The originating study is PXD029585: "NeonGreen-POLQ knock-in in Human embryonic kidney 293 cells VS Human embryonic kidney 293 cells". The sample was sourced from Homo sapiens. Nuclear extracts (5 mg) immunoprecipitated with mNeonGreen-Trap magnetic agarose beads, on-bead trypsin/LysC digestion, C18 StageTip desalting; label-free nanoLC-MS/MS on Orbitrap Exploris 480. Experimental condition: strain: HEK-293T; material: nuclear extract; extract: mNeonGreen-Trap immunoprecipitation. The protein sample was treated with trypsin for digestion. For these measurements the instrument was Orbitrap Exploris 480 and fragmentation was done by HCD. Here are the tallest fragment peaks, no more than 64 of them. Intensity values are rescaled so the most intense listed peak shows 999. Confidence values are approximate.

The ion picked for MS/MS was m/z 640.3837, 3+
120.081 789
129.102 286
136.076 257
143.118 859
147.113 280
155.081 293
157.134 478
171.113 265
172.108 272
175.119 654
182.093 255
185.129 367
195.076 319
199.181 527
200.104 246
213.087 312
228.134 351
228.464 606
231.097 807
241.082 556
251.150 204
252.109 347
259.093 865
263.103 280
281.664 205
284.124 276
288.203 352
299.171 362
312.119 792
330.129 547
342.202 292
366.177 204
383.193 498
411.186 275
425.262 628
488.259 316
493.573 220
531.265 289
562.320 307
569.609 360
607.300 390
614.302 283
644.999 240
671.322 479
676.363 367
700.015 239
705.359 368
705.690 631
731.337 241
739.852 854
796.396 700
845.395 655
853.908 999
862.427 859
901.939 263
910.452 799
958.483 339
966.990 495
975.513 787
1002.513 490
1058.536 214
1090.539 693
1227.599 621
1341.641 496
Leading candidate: FDILVTTPNRLIYLLK
Estimated confidence: about even
What each peak is: 120.081 (immonium F) | 129.102 (y(1)-18) | 136.076 (immonium Y) | 147.113 (y(1)) | 263.103 (b(2))